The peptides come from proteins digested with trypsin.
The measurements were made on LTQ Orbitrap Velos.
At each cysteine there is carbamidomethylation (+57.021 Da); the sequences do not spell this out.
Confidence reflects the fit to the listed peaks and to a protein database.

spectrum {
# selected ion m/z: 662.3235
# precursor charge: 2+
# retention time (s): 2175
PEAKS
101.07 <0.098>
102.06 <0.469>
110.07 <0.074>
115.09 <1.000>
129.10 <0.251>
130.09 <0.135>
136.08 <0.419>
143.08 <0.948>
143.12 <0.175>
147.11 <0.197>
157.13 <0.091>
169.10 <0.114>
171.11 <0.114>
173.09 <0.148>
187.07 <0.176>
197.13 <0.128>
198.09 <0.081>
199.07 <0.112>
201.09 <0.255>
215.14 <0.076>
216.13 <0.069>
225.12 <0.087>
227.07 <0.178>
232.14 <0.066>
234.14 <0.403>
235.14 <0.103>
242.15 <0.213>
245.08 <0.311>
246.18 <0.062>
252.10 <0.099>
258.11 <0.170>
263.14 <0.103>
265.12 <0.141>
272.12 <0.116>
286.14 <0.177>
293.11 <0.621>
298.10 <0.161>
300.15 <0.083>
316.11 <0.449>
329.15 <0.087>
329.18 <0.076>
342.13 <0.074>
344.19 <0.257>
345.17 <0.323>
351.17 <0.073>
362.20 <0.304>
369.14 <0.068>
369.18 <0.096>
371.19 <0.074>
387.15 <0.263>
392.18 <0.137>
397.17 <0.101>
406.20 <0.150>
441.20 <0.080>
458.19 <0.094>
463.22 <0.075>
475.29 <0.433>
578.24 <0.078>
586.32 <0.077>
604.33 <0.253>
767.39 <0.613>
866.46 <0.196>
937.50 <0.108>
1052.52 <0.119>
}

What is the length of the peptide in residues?
Residue count: 12.

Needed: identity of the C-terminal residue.
It is lysine (K).

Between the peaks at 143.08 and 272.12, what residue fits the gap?
Taking the difference yields 129.04, in agreement with glutamate (E), residue mass 129.04.

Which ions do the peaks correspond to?
147.11  y1 +K
234.14  y2 +S
362.20  y3 +Q
475.29  y4 +L
604.33  y5 +E
767.39  y6 +Y
866.46  y7 +V
937.50  y8 +A
1052.52  y9 +D
143.08  b2 +AA
272.12  b3 +E
387.15  b4 +D
458.19  b5 +A
129.10  y1-H2O
130.09  y1-NH3
216.13  y2-H2O
344.19  y3-H2O
345.17  y3-NH3
586.32  y5-H2O
369.14  b4-H2O
115.09  a2
143.12  int. AV-CO
171.11  int. AV
173.09  int. AE-CO
187.07  int. DA
201.09  int. AE
227.07  int. ED-H2O
235.14  int. VY-CO
242.15  int. LQ
245.08  int. ED
263.14  int. VY
265.12  int. YE-CO
286.14  int. DAV
293.11  int. YE
298.10  int. AED-H2O
316.11  int. AED
329.18  int. LQS
371.19  int. ELQ
392.18  int. VYE
406.20  int. YEL
463.22  int. AVYE
101.07  imm Q
102.06  imm E
136.08  imm Y

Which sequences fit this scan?
AAEDAVYELQSK
P(correct): 99%

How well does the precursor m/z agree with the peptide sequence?
The theoretical m/z is 662.3250, which gives an error of -2.2 ppm.